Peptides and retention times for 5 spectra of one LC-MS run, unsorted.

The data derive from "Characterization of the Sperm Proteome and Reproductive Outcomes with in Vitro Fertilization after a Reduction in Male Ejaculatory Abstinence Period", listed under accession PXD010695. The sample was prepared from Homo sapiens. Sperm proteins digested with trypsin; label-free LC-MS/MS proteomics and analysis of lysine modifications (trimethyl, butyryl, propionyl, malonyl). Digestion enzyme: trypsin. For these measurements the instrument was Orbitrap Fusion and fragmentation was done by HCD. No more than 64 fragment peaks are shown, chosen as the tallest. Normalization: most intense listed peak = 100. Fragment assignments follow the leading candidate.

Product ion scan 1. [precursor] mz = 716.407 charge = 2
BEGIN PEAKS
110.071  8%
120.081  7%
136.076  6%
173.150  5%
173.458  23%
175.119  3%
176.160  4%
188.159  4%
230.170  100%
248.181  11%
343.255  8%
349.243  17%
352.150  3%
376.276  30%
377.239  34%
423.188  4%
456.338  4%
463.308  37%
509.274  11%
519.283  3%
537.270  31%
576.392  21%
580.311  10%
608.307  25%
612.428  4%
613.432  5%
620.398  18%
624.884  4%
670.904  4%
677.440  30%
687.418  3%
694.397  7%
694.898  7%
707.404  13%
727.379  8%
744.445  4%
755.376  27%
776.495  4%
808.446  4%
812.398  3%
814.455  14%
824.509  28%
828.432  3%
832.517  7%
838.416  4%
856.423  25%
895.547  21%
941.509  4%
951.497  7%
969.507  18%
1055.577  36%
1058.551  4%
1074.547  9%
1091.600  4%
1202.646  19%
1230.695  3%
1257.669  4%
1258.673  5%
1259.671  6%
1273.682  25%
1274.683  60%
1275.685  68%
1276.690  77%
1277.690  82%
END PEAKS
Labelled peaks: y1 +K[TMT6plex] at 376.276, y2 +S at 463.308, y3 +L at 576.392, y4 +T at 677.440, y5 +F at 824.509, y6 +A at 895.547, y7 +C[Carbamidomethyl] at 1055.577, b1 +[TMT6plex]-F at 377.239, b2 +C[Carbamidomethyl] at 537.270, b3 +A at 608.307, b4 +F at 755.376, b5 +T at 856.423, b6 +L at 969.507, y7-18(2+) at 519.283, b5-18 at 838.416, b6-18 at 951.497, a1 at 349.243, a2 at 509.274, a3 at 580.311, a4 at 727.379, a5 at 828.432, a6 at 941.509, precursor-18(2+) at 707.404, imm. F at 120.081, whole tag at 230.170
Leading candidate: [TMT6plex]-FC[Carbamidomethyl]AFTLSK[TMT6plex] (prob. 0.99)
Elution time: 29.3 minutes

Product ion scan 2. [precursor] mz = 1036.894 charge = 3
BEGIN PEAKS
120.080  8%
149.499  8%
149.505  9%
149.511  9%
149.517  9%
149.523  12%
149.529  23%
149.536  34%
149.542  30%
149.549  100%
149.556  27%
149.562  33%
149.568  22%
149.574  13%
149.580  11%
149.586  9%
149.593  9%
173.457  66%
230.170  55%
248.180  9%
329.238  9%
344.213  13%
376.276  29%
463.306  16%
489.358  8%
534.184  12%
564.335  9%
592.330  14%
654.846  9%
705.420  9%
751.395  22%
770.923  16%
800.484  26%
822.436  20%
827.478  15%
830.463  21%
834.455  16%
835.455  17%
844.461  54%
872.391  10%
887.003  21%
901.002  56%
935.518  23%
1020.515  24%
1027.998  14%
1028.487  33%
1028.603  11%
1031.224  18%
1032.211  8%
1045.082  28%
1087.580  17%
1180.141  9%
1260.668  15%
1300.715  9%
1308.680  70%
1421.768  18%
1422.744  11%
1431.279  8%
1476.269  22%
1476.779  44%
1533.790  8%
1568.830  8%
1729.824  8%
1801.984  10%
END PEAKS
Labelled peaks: y1 +K[TMT6plex] at 376.276, y2 +S at 463.306, y4 +C[Carbamidomethyl]Q at 751.395, y5 +A at 822.436, y6 +L at 935.518, y9 +PFE at 1308.680, y9(2+) at 654.846, y10 +L at 1421.768, y11 +F at 1568.830, y13(2+) +K[TMT6plex]Y at 1045.082, b3 +[TMT6plex]-TNF at 592.330, b4 +I at 705.420, b5 +E at 834.455, b7 +AD at 1020.515, b9(2+) +K[TMT6plex]Y at 770.923, b10(2+) +F at 844.461, b11(2+) +L at 901.002, b14(2+) +PFE at 1087.580, b10-18(2+) at 835.455, a3 at 564.335, precursor-17(3+) at 1031.224, imm. F at 120.080, whole tag at 230.170
Leading candidate: [TMT6plex]-TNFIEADK[TMT6plex]YFLPFELAC[Carbamidomethyl]QSK[TMT6plex] (prob. 0.99)
Elution time: 34.4 minutes

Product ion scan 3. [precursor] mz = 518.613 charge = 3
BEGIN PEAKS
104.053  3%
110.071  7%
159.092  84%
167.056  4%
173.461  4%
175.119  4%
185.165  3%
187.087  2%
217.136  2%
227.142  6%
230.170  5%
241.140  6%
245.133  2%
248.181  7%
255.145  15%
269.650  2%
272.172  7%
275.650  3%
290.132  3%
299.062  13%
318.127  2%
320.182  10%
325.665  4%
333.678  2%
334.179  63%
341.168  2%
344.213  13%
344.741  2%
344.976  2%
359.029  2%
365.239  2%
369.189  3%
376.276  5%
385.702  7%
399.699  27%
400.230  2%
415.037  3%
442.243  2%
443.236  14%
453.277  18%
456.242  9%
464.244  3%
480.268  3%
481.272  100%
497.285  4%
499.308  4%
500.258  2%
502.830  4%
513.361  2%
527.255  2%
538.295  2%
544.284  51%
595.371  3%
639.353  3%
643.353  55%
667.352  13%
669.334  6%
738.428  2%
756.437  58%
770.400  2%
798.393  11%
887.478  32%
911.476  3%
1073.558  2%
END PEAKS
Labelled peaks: y1 +R at 175.119, y2 +P at 272.172, y4 +GN at 443.236, y5 +T at 544.284, y6 +V at 643.353, y7 +L at 756.437, y8 +M at 887.478, y9 +W at 1073.558, b1 +[TMT6plex]-N at 344.213, b2 +H at 481.272, b2(2+) at 241.140, b3 +W at 667.352, b3(2+) at 334.179, b4 +M at 798.393, b4(2+) at 399.699, b5 +L at 911.476, b5(2+) at 456.242, y2-17 at 255.145, y3-17 at 369.189, y5-17 at 527.255, y7-18 at 738.428, b2-17 at 464.244, b3-17(2+) at 325.665, a2 at 453.277, a3 at 639.353, a4 at 770.400, internal ML-28 at 217.136, internal ML at 245.133, internal WM-28 at 290.132, internal WM at 318.127, imm. M at 104.053, imm. H at 110.071, imm. W at 159.092, whole tag at 230.170
Leading candidate: [TMT6plex]-NHWMLVTGNPR (prob. 0.99)
Elution time: 21.1 minutes

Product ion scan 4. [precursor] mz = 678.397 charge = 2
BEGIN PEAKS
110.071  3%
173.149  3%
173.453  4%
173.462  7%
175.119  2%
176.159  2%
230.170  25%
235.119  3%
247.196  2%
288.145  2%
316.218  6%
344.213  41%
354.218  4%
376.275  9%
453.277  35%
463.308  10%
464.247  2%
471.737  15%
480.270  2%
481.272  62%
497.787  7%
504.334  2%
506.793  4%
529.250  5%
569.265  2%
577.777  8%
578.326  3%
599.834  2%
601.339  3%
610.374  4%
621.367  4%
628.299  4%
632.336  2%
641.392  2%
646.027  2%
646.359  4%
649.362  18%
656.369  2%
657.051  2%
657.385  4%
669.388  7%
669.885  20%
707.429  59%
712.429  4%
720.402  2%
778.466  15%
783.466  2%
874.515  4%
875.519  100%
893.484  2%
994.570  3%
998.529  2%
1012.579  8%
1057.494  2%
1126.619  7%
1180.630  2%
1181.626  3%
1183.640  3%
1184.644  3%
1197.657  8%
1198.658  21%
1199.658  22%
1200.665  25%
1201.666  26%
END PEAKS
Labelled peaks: y1 +K[TMT6plex] at 376.275, y2 +S at 463.308, y3 +F at 610.374, y4 +P at 707.429, y4(2+) at 354.218, y5 +A at 778.466, y6 +P at 875.519, y7 +H at 1012.579, y7(2+) at 506.793, b1 +[TMT6plex]-N at 344.213, b2 +H at 481.272, b3 +P at 578.326, b4 +A at 649.362, b6 +PF at 893.484, y7-18 at 994.570, y7-18(2+) at 497.787, b2-17 at 464.247, b4-17 at 632.336, a1 at 316.218, a2 at 453.277, a4 at 621.367, precursor-18(2+) at 669.388, precursor-17(2+) at 669.885, internal HP at 235.119, imm. H at 110.071, whole tag at 230.170
Leading candidate: [TMT6plex]-NHPAPFSK[TMT6plex] (prob. 0.99)
Elution time: 14.8 minutes

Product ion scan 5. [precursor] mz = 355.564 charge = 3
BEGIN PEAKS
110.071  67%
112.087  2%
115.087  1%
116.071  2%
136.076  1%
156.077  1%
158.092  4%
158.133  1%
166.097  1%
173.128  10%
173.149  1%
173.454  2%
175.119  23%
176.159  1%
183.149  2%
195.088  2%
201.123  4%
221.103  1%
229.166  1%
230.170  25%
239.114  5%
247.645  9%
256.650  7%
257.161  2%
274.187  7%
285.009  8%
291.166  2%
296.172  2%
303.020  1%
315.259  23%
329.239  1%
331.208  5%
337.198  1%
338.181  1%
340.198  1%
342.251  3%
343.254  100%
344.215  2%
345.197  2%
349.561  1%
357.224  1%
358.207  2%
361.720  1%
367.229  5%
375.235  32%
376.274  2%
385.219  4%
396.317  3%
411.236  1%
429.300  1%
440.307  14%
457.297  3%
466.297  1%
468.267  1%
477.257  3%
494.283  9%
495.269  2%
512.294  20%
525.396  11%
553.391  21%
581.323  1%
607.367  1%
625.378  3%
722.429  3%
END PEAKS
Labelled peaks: y1 +R at 175.119, y2 +V at 274.187, y3 +T at 375.235, y4 +H at 512.294, y4(2+) at 256.650, y5 +L at 625.378, y6 +P at 722.429, y6(2+) at 361.720, b1 +[TMT6plex]-I at 343.254, b2 +P at 440.307, b3 +L at 553.391, y1-17 at 158.092, y2-17 at 257.161, y3-18 at 357.224, y3-17 at 358.207, y4-18 at 494.283, y4-17 at 495.269, y4-18(2+) at 247.645, y5-18 at 607.367, a1 at 315.259, a3 at 525.396, precursor-18(3+) at 349.561, internal TV-28 at 173.128, internal TV at 201.123, internal HT-18 at 221.103, internal HT at 239.114, internal HTV at 338.181, imm. H at 110.071, imm. R-17 at 112.087, whole tag at 230.170
Leading candidate: [TMT6plex]-IPLHTVR (prob. 0.99)
Elution time: 16.3 minutes